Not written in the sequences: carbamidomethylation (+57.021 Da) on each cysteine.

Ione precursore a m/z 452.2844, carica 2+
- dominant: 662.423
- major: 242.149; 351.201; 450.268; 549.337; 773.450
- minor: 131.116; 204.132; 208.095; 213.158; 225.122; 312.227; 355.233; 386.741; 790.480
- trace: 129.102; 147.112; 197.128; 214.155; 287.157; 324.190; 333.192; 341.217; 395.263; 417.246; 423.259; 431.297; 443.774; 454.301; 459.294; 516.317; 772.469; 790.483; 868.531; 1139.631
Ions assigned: y1-18 = 129.102, y1 = 147.112, y2 = 204.132, internal LV = 213.158, a2 = 214.155, b2-17 = 225.122, b2 = 242.149, internal LVV = 312.227, y3-18 = 333.192, internal QLV = 341.217, y3 = 351.201, b3 = 355.233, p-17^2+ = 443.774, y4 = 450.268, b4 = 454.301, internal LVVF = 459.294, y5 = 549.337, y6 = 662.423, y7-17 = 773.450, y7 = 790.483
Hits: {"LQLVVFGK": 0.99}
Mods: none
Calculated mass: 902.5589 Da
Error: -5.2 ppm
Bonds covered: 7 of 7
Measured neutral mass: 902.554 Da
Order not shown by the fragments: none

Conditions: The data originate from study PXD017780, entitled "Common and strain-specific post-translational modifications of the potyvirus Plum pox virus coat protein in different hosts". Virions precipitated with methanol-chloroform, reduced, alkylated, digested with Lys-C/trypsin, phosphopeptides enriched by IMAC and Oligo R3, analyzed by nano LC-MS/MS on TripleTOF 5600 in data-dependent mode. Sample details: material: purified virions; extract: phosphopeptide enrichment (IMAC). Protein cleavage by trypsin. Source instrument: TripleTOF 5600.